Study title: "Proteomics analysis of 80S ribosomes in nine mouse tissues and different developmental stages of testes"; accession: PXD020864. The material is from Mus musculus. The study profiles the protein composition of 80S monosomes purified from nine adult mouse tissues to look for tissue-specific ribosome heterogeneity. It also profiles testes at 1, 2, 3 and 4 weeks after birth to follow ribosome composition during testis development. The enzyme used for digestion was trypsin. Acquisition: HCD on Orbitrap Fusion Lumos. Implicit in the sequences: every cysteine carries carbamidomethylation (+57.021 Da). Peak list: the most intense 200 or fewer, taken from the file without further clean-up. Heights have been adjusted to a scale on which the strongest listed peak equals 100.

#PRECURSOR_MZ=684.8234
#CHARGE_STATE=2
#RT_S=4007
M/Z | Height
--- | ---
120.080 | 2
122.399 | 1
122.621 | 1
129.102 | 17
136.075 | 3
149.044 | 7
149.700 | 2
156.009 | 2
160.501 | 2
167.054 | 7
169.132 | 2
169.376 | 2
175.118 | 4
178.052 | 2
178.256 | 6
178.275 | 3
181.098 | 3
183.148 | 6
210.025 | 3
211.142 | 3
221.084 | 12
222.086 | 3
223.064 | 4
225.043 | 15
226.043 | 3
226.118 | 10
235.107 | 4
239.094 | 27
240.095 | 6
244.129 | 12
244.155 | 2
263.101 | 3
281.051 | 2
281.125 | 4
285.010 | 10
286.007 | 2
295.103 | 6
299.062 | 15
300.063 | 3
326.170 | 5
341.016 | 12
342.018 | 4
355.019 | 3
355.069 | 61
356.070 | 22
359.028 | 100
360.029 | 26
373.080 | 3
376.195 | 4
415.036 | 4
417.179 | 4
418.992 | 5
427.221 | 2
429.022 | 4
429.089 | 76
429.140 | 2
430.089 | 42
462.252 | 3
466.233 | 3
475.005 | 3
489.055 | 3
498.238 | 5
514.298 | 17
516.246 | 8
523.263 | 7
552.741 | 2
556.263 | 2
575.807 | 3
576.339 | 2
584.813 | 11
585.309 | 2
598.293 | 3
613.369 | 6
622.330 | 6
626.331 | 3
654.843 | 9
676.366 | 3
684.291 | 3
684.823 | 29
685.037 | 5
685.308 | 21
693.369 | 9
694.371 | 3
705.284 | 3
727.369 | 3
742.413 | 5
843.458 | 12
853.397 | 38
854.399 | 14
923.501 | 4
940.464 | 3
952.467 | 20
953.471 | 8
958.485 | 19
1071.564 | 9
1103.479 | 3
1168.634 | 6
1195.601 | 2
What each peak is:
175.118  y1 +R
376.195  y4 +GGS
523.263  y5 +F
622.330  y6 +V
693.369  y7 +A
853.397  y8 +C
952.467  y9 +V
1195.601  y11 +DK
598.293  y11^2
417.179  b3 +[Acetyl]-MDK
516.246  b4 +V
498.238  b4-18
684.823  precursor^2
120.080  imm F
694.371  y7 isotope
854.399  y8 isotope
953.471  y9 isotope
ID: [Acetyl]-MDKVCAVFGGSR
Confidence: firm
Other candidates: none close
Modifications: acetylation on the N-terminus; Chemical formula: C57H93N17O18S2; Monoisotopic mass: 1367.6326 Da; Cleavages seen: 8 of 11; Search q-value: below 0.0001; Taxon: Mus musculus; Neutral mass: 1367.632 Da